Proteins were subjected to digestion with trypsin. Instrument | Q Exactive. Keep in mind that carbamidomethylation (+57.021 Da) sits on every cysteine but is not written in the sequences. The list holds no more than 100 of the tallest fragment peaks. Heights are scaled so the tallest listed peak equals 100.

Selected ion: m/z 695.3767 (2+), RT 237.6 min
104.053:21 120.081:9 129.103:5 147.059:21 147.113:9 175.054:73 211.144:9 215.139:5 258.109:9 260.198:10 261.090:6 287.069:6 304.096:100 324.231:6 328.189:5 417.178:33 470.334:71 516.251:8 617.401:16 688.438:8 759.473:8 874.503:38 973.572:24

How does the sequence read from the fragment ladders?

With m/z 695.3767 and charge 2+, the precursor has a neutral mass of 1388.739 Da.

y series from the C-terminal end, starting value H2O + H+ (19.018):
y1 147.113: +128.095 = K
y2 260.198: +113.085 = L/I
y4 470.334: +210.136 = a gap (could be L/I + P, in either order)
y5 617.401: +147.067 = F
y6 688.438: +71.037 = A
y7 759.473: +71.035 = A
y8 874.503: +115.030 = D
y9 973.572: +99.069 = V
From the final y ion to the whole peptide (MH+): 416.17 = a gap that this step does not resolve

b series from the N-terminal end, starting value H+ (1.007):
b(n) 175.054: +174.047 = a mass that would fit S + S
b(n) 304.096: +129.042 = E
b(n) 417.178: +113.082 = L/I
b(n) 516.251: +99.073 = V

So far the sequence reads <174.047>ELVDAAF<210.136>LK, with masses in place of the unread parts. L is written for L/I.

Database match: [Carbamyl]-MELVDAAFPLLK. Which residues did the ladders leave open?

Gap 174.047 -> [Carbamyl]-M (174.046)
Gap 210.136 -> PL (210.137)
The whole peptide comes to 1388.737 Da, against 1388.739 measured.

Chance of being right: 0.90
Fragment matches: imm(M) = 104.053 | imm(F) = 120.081 | y1-H2O = 129.103 | a1 = 147.059 | y1 = 147.113 | b1 = 175.054 | int PL = 211.144 | int DAA = 258.109 | y2 = 260.198 | b2 = 304.096 | int PLL = 324.231 | int LVD = 328.189 | b3 = 417.178 | y4 = 470.334 | b4 = 516.251 | y5 = 617.401 | y6 = 688.438 | y7 = 759.473 | y8 = 874.503 | y9 = 973.572